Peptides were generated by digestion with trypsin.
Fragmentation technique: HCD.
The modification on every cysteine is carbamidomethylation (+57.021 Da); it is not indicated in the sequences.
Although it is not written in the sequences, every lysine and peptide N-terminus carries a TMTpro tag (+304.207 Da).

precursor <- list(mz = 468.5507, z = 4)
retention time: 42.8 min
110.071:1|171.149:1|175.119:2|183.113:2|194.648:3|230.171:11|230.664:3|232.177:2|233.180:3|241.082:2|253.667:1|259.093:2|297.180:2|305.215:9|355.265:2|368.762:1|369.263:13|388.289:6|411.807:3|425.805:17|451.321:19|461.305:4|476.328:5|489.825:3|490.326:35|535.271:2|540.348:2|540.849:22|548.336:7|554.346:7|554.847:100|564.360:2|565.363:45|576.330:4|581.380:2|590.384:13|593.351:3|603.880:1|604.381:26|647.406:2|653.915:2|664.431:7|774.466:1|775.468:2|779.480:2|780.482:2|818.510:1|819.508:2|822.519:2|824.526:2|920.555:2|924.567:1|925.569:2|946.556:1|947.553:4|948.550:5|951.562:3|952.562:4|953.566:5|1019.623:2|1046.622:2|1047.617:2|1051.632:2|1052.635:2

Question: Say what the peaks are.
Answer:
451.321	y1 +K
565.363	y2 +N
664.431	y3 +V
369.263	b1²⁺ +K
425.805	b2²⁺ +L
490.326	b3²⁺ +E
554.847	b4²⁺ +E
604.381	b5²⁺ +V
653.915	b6²⁺ +V
548.336	y2-NH3
647.406	y3-NH3
241.082	int EE-H2O
259.093	int EE
305.215	tag ion

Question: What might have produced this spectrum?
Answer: KLEEVVNK
Confidence: confident

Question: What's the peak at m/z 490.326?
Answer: The signal at m/z 490.326 corresponds to b3²⁺, namely the first 3 residues (KLE), charge 2+.

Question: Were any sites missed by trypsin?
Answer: 1 missed, following K1.

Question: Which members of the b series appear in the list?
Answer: b1, b2, b3, b4, b5 and b6.

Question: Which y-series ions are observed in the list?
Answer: y1, y2 and y3.